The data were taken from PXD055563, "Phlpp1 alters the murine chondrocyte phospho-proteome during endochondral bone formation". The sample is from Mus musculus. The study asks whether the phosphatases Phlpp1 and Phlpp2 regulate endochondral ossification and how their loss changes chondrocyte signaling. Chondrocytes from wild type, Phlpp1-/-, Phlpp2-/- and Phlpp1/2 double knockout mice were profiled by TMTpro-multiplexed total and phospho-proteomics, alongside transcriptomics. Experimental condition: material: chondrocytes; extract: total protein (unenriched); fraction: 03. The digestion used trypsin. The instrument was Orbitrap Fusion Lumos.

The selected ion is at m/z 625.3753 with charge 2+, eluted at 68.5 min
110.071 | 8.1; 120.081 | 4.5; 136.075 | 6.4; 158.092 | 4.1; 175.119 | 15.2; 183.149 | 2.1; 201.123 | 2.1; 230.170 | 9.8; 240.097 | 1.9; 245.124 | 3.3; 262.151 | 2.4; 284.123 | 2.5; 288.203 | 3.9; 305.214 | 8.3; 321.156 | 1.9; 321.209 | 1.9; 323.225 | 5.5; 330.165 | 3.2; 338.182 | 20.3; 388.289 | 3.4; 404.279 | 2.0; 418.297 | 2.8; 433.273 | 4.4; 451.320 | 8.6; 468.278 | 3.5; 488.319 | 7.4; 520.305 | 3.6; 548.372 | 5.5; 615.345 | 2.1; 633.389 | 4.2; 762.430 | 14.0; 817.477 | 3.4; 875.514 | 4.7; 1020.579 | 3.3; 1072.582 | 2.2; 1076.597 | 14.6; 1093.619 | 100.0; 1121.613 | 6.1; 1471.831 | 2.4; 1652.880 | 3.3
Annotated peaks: 175.119 y1+ +R; 262.151 y2+ +S; 488.319 y4+ +II; 817.477 y7+ +SLE; 433.273 b1+ +[+304.2071]-Q; 520.305 b2+ +S; 633.389 b3+ +L; 762.430 b4+ +E; 875.514 b5+ +I; 158.092 y1-NH3+; 245.124 y2-NH3+; 330.165 SLE internal; 305.214 cleaved tag
Ranking:
  [+304.2071]-QSLEIISR (almost certain, 99%)
Mods: a TMTpro tag on the N-terminus
Mass error: -0.2 ppm
Intensity explained: 25%
Bond coverage: 7 of 7
Stretches of unproven order: none